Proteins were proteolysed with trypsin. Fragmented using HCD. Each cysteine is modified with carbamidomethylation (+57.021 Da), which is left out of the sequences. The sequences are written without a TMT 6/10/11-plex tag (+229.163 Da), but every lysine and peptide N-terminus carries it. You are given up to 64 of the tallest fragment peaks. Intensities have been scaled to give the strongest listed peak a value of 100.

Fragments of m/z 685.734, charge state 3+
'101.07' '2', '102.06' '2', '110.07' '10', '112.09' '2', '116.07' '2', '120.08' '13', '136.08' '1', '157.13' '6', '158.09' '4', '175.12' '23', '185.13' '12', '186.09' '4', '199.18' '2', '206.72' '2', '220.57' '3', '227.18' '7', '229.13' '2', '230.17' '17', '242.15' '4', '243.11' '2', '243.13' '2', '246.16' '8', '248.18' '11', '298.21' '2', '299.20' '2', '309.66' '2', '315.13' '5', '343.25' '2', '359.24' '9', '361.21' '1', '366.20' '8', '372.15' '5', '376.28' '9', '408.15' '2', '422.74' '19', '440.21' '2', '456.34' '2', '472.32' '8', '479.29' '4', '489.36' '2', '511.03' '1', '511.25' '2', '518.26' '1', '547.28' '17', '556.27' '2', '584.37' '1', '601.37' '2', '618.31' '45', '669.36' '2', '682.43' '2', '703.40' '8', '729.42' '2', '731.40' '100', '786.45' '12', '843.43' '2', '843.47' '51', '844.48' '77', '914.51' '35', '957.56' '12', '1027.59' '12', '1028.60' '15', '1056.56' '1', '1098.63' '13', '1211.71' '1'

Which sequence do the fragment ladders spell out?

The precursor ion at m/z 685.734 carries charge 3+, so its neutral mass is 2054.180 Da.

y ions in order from the C-terminus, measured from water plus a proton (19.018):
y1 175.12: +156.10 = R
y2 246.16: +71.04 = A
y3 359.24: +113.08 = L/I
y4 472.32: +113.08 = L/I
y5 601.37: +129.05 = E
y6 729.42: +128.05 = Q
y7 786.45: +57.03 = G
y8 843.47: +57.02 = G
y9 914.51: +71.04 = A
y10 1027.59: +113.08 = L/I
y11 1098.63: +71.04 = A
y12 1211.71: +113.08 = L/I
Subtract the last y ion from the whole peptide (MH+): 843.48 = a gap, left open

b ions, from the N-terminus, starting at a proton (1.007):
b1 361.21: +360.20 = M with the terminal +229.16
b ion 547.28: +186.07 = a mass that would fit W, or A + D, or E + G
b ion 618.31: +71.03 = A
b ion 731.40: +113.09 = L/I
b ion 844.48: +113.08 = L/I
b ion 957.56: +113.08 = L/I
b ion 1028.60: +71.04 = A

These steps get as far as M{186.07}ALLLALAGGQELLAR, leaving the gaps open. L is written for L/I.

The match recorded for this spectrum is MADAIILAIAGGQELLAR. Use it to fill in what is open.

AD accounts for the 186.07 gap (calc. 186.064).
Total: 2054.176 Da calculated, 2054.180 Da from the precursor.

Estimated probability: 0.99
Ions assigned: 101.07 imm. Q; 102.06 imm. E; 112.09 imm. R-17; 157.13 int. AI-28; 158.09 y(1)-17; 175.12 y(1); 185.13 int. AI; 186.09 int. GQ; 199.18 int. II-28; 227.18 int. II; 229.13 y(2)-17; 230.17 intact tag; 242.15 int. IAG; 243.11 int. GGQ; 243.13 int. EL; 246.16 y(2); 298.21 int. AII; 315.13 int. GQE; 359.24 y(3); 361.21 b(1); 372.15 int. GGQE; 472.32 y(4); 547.28 b(3); 601.37 y(5); 618.31 b(4); 703.40 a(5); 729.42 y(6); 731.40 b(5); 786.45 y(7); 843.47 y(8); 844.48 b(6); 914.51 y(9); 957.56 b(7); 1027.59 y(10); 1028.60 b(8); 1098.63 y(11); 1211.71 y(12)